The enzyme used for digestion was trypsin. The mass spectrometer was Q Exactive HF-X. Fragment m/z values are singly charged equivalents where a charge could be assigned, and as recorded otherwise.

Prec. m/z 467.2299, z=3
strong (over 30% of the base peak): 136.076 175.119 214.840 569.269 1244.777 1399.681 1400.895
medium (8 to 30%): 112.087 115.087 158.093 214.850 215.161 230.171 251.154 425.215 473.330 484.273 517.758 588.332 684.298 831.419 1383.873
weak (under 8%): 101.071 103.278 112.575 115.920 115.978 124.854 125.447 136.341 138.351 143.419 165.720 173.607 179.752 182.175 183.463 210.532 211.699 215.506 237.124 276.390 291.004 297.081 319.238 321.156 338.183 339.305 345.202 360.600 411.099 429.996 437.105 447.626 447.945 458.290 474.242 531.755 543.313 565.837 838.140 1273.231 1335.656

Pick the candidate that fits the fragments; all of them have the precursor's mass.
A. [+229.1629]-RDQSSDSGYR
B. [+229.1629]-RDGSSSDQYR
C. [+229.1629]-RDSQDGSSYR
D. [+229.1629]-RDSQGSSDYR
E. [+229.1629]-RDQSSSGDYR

C, which is [+229.1629]-RDSQDGSSYR. Matches among the b and y ions: 5 for A, 4 for B, 9 for C, 7 for D and 6 for E.

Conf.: 0.99
Matched peaks:
immonium Q	101.07
immonium R-NH3	112.09
immonium Y	136.08
y1-NH3	158.09
y1	175.12
intact tag	230.17
b2++	251.15
y2-NH3	321.16
y2	338.18
y3	425.22
b2-NH3	484.27
b8++	531.76
y5	569.27
b3	588.33
y6	684.30
b5	831.42
precursor	1399.68